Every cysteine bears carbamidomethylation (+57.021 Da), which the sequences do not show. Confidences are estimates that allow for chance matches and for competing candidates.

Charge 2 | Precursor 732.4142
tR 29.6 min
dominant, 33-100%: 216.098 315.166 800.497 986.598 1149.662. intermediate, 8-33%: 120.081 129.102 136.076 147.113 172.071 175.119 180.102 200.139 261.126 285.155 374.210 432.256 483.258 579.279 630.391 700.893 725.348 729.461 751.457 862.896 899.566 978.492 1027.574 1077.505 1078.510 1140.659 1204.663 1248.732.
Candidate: SQVYSVAVVVGSLR (prob. 99%)
Mods: none; Molecular formula: C65H110N18O20; Monoisotopic mass: 1462.8144 Da; Share of listed intensity explained: 53%; Bond coverage: 9 of 13; Observed mass: 1462.814 Da
Labelled peaks: {"y1": 175.119, "y4": 432.256, "y6": 630.391, "y7": 729.461, "y8": 800.497, "y9": 899.566, "y10": 986.598, "y11": 1149.662, "y12": 1248.732, "b2": 216.098, "b3": 315.166, "Imm-Y": 136.076}
Apparently also in the isolation window: LM[Oxidation]LLTNIAGLM[Oxidation]DK, charge 2, m/z 732.89; its peaks: y1 147.113, b2 261.126, b3 374.210, y5 579.279, y9 978.492, y11 1204.663

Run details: Sample details: material: biological traces on historical clothing; extract: SDS-PAGE single band, trypsin digest. Protease: trypsin. Recorded on Orbitrap Astral.